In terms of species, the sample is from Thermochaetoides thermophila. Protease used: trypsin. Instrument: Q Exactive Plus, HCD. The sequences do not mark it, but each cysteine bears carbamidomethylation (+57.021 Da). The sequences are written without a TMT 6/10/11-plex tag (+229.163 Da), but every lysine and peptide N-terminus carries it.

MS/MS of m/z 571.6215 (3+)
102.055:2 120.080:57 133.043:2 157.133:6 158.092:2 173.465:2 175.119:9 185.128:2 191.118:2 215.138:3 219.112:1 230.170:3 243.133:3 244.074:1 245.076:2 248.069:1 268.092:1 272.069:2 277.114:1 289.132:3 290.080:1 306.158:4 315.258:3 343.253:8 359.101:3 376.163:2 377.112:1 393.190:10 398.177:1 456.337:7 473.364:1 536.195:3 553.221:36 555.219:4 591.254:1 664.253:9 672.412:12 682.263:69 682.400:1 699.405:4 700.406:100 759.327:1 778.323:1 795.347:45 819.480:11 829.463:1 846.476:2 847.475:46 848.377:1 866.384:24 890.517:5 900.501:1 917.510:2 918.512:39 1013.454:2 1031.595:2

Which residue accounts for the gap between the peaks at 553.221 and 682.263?
That is a gap of 129.042, so it matches glutamate (E) (residue mass 129.043).

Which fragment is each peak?
immonium E 102.055, immonium F 120.080, immonium C(cam) 133.043, int(AI-CO) 157.133, y1-NH3 158.092, y1 175.119, int(AI) 185.128, int(FA-CO) 191.118, int(IE-CO) 215.138, int(FA) 219.112, whole tag 230.170, int(IE) 243.133, int(DE) 245.076, int(CS) 248.069, int(EC-H2O) 272.069, y4++ 277.114, y2-NH3 289.132, int(EC) 290.080, y2 306.158, a1 315.258, b1 343.253, int(ECS-H2O) 359.101, y3-NH3 376.163, int(ECS) 377.112, y3 393.190, y6++ 398.177, b2 456.337, y4-NH3 536.195, y4 553.221, y5-H2O 664.253, a4 672.412, y5 682.263, b4-H2O 682.400, b4 700.406, y6-NH3 778.323, y6 795.347, a5 819.480, b5-H2O 829.463, b5 847.475, y7-H2O 848.377, y7 866.384, a6 890.517, b6-H2O 900.501, b6 918.512, y8 1013.454, b7 1031.595

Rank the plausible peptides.
#1 ILDEFAIECSMR (99%)

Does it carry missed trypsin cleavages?
Zero.

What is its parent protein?
Metalloendopeptidase-like protein (CTHT_0036690, G0S7K9, Chaetomium thermophilum), residues 97 to 108.

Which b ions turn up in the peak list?
b1, b2, b4, b5, b6 and b7.

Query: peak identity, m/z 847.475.
m/z 847.475 is assigned as b5, that is, the first 5 residues (ILDEF), charge 1+.